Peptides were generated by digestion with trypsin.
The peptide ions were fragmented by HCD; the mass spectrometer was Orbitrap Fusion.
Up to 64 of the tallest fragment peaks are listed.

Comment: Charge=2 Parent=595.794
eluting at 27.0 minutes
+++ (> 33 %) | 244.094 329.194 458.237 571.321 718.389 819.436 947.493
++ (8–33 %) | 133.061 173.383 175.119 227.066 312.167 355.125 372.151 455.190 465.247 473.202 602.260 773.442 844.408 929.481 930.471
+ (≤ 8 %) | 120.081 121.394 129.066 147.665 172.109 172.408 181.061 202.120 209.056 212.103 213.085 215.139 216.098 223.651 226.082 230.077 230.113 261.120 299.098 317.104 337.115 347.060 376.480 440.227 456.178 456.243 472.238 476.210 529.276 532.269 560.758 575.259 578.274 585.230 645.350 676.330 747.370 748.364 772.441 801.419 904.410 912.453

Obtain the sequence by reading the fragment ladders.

Charge 2+ and m/z 595.794 put the neutral mass of the precursor at 1189.573 Da.

Starting from water plus a proton (19.018), the y series reads from the C-terminus:
y1 175.119: +156.101 = R
y3 329.194: +154.075 = possibly G + P (order not shown)
y4 458.237: +129.043 = E
y5 571.321: +113.084 = L/I
y6 718.389: +147.068 = F
y7 819.436: +101.047 = T
y8 947.493: +128.057 = Q
Taking the last y ion from MH+ leaves 243.09 = possibly D + Q, or E + N, or G + W (order not shown)

The b series goes from the N-terminus, and its starting value is a proton (1.007):
b2 244.094: +243.087 = possibly D + Q, or E + N, or G + W (order not shown)
b3 372.151: +128.057 = Q
b4 473.202: +101.051 = T

Combined: [243.087]QTFLE[154.075]R. These steps give only the mass of each gap. Mass does not tell L from I, so L stands for either.

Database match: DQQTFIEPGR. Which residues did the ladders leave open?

The gap of 243.087 is DQ, calculated 243.086.
The gap of 154.075 is PG, calculated 154.074.
Calculated mass 1189.573 Da; observed 1189.573 Da.

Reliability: firm, 99%
Assigned peaks:
819.436: y7+
718.389: y6+
329.194: y3+
947.493: y8+
571.321: y5+
458.237: y4+
244.094: b2+
930.471: y8-NH3+
465.247: y8-H2O++
455.190: b4-H2O+
929.481: y8-H2O+
227.066: b2-NH3+
372.151: b3+
602.260: b5-H2O+
355.125: b3-NH3+
175.119: y1+
312.167: y3-NH3+
473.202: b4+
212.103: int(QT-H2O)
440.227: y4-H2O+
226.082: b2-H2O+
230.113: int(QT)
456.178: b4-NH3+
529.276: y9-H2O++
216.098: a2+
202.120: int(QT-CO)
120.081: immonium F